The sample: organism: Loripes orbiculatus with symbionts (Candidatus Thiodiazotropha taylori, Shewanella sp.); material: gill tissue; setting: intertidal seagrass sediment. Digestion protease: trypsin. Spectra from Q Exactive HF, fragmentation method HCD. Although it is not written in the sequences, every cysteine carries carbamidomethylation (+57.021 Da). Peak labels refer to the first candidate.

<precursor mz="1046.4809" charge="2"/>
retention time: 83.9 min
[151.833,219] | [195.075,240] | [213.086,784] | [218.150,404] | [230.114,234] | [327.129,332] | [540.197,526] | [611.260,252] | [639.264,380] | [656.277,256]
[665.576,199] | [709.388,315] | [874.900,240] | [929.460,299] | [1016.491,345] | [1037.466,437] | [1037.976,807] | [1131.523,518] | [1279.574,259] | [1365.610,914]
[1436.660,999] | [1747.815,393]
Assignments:
213.086  b2-NH3
218.150  y2
230.114  b2
327.129  b3-H2O
540.197  b5-NH3
639.264  b6-NH3
656.277  b6
709.388  y7
929.460  y9
1016.491  y10
1037.466  precursor-H2O++
1037.976  precursor-NH3++
1131.523  y11
1365.610  y13
1436.660  y14
1747.815  y17
Peptide call: QTDPDVASFDSGYGSAYLAK, probability 90%
Precursor mass error: +1.9 ppm; Intensity explained: 85%; Bond coverage: 9 of 19; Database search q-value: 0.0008; Observed mass: 2090.947 Da